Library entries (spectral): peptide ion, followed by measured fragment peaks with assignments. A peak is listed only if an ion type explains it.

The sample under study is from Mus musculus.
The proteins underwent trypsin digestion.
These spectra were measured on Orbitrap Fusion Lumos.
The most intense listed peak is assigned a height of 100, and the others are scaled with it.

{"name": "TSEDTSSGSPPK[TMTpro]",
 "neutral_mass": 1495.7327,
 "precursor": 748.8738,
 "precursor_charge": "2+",
 "ms2": {"145.061": [1.8, "internal SG"], "157.097": [1.6, "internal SP-CO"], "161.092": [5.9, "a2"], "171.076": [10.7, "b2-H2O"], "185.092": [2.3, "internal SP"], "189.087": [11.8, "b2"], "199.071": [6.1, "internal SE-H2O"], "214.082": [2.2, "internal SSG-H2O"], "217.082": [13.6, "internal SE"], "227.066": [4.2, "internal ED-H2O"], "232.093": [1.6, "internal SSG"], "245.077": [3.5, "internal ED"], "300.118": [9.0, "b3-H2O"], "305.214": [5.6, "intact tag"], "314.098": [2.8, "internal SED-H2O"], "318.127": [2.8, "b3"], "328.114": [5.8, "internal EDT-H2O"], "332.109": [7.1, "internal SED"], "346.124": [2.3, "internal EDT"], "415.146": [6.5, "b4-H2O"], "433.156": [7.2, "b4"], "451.320": [45.4, "y1"], "516.191": [2.9, "b5-H2O"], "534.203": [2.1, "b5"], "548.372": [56.6, "y2"], "627.415": [3.5, "y3-H2O"], "645.425": [100.0, "y3"], "732.457": [9.9, "y4"], "771.468": [2.2, "y5-H2O"], "789.478": [7.7, "y5"], "876.510": [5.8, "y6"], "963.541": [5.2, "y7"]}}
Match confidence: very strong

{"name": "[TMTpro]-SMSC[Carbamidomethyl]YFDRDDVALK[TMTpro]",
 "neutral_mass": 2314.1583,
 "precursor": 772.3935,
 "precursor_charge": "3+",
 "ms2": {"120.080": [24.0, "imm(F)"], "136.075": [22.8, "imm(Y)"], "305.214": [93.2, "intact tag"], "364.250": [8.8, "a1"], "387.163": [6.7, "internal DRD"], "392.247": [20.3, "b1"], "451.320": [100.0, "y1"], "564.404": [22.5, "y2"], "610.318": [6.2, "b3"], "635.441": [15.6, "y3"], "734.510": [11.6, "y4"], "770.350": [8.9, "b4"], "1195.512": [8.7, "b7"], "1581.658": [28.9, "b10"]}}
Match confidence: very strong

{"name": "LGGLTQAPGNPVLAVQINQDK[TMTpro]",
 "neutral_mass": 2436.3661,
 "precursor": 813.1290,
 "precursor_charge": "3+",
 "ms2": {"143.118": [10.2, "a2"], "155.081": [8.4, "internal PG"], "169.133": [16.8, "internal PV-CO"], "171.113": [11.6, "b2"], "197.128": [16.1, "internal PV"], "228.134": [24.8, "b3"], "230.113": [7.5, "internal TQ"], "269.124": [31.5, "internal PGN"], "305.214": [32.3, "intact tag"], "310.212": [9.3, "internal PVL"], "311.171": [9.1, "internal NPV"], "340.161": [8.5, "internal APGN"], "366.177": [6.7, "internal PGNP"], "381.250": [9.2, "internal PVLA"], "451.320": [77.1, "y1"], "465.245": [13.8, "internal PGNPV"], "566.347": [39.4, "y2"], "570.324": [9.6, "b6"], "613.366": [6.3, "a7"], "623.351": [7.6, "b7-H2O"], "624.334": [6.1, "b7-NH3"], "641.361": [21.3, "b7"], "677.378": [8.3, "y3-NH3"], "694.405": [20.0, "y3"], "791.422": [9.8, "y4-NH3"], "808.448": [34.9, "y4"], "892.451": [9.4, "b10-NH3"], "909.478": [100.0, "b10"], "921.531": [13.4, "y5"], "1006.533": [13.9, "b11"], "1032.560": [6.3, "y6-NH3"], "1049.589": [8.5, "y6"], "1105.598": [34.3, "b12"]}}
Match confidence: very strong